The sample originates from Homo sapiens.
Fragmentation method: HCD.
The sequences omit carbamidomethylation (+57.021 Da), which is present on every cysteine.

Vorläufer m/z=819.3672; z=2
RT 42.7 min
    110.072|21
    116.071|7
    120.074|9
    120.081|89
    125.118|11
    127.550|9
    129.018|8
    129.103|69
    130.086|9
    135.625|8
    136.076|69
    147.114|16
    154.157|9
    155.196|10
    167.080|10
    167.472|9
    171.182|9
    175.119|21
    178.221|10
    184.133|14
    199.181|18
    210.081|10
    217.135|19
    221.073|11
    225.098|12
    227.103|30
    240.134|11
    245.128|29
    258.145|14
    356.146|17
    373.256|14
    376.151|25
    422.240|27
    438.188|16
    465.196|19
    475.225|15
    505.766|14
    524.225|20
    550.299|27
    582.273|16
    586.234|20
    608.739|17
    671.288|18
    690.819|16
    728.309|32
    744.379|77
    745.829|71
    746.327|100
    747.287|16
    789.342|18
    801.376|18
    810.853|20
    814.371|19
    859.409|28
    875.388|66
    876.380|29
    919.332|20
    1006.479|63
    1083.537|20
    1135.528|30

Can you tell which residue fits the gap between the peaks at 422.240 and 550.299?
The spacing of 128.059 matches glutamine (Q), whose residue mass is 128.059.

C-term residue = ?
The residue is lysine (K).

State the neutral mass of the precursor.
(m/z − 1.00728) × 2 = 1636.720 Da.

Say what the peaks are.
imm H 110.072
imm F 120.081
y1-18 129.103
y1-17 130.086
y1 147.114
a2 217.135
b2 245.128
y2-17 258.145
internal PEE 356.146
y3 422.240
y4 550.299
b10^2+ 608.739
y6 744.379
y12^2+ 745.829
y12^2+ isotope 746.327
internal PEEEFD 747.287
parent-17^2+ 810.853
y7 859.409
y8 1006.479
y9 1135.528

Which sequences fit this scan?
FPEEEFDGHQFQK
Estimated probability: 0.99